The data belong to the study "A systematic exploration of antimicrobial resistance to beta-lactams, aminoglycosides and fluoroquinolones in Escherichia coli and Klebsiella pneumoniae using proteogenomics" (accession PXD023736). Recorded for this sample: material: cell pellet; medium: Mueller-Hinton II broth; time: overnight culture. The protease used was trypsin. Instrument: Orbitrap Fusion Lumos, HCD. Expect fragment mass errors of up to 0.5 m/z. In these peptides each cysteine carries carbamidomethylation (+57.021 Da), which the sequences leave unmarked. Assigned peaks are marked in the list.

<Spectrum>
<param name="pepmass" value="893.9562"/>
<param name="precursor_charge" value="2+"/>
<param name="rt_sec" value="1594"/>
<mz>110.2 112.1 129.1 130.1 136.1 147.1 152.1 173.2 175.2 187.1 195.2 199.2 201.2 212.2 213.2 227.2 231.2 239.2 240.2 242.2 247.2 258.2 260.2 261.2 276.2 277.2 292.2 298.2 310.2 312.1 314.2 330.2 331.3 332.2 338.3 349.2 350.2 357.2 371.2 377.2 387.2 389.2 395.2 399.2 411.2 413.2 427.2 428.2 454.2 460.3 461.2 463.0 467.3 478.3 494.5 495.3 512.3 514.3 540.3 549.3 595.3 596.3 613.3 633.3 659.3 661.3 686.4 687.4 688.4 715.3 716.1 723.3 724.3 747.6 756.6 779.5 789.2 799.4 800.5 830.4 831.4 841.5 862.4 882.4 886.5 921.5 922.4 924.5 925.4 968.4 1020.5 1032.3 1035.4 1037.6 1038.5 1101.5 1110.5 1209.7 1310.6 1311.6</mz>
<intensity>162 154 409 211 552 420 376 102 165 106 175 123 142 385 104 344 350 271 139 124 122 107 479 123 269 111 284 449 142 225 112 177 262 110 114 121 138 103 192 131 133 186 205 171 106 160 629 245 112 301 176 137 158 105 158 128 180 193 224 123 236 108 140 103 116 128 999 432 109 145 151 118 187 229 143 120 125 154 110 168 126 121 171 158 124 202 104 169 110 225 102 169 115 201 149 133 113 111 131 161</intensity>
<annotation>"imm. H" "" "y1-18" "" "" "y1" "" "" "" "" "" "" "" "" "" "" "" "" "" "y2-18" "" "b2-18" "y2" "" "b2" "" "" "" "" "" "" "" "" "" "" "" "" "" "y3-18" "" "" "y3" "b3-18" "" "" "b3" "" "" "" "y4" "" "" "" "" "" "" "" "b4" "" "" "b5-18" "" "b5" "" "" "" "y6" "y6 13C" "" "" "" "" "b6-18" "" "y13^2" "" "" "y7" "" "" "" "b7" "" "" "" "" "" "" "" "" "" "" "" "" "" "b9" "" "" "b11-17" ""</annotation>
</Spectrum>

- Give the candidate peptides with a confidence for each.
  M[Oxidation]KHTVEVM[Oxidation]IPEAEIK - high, 99%

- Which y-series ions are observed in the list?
  y1, y2, y3, y4, y6, y7 and y13.

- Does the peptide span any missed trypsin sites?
  After K2; 1 in total.

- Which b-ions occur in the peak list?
  b2, b3, b4, b5, b7 and b9.

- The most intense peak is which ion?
  The peak at m/z 686.4 belongs to y6, i.e. the last 6 residues (PEAEIK), charge 1+.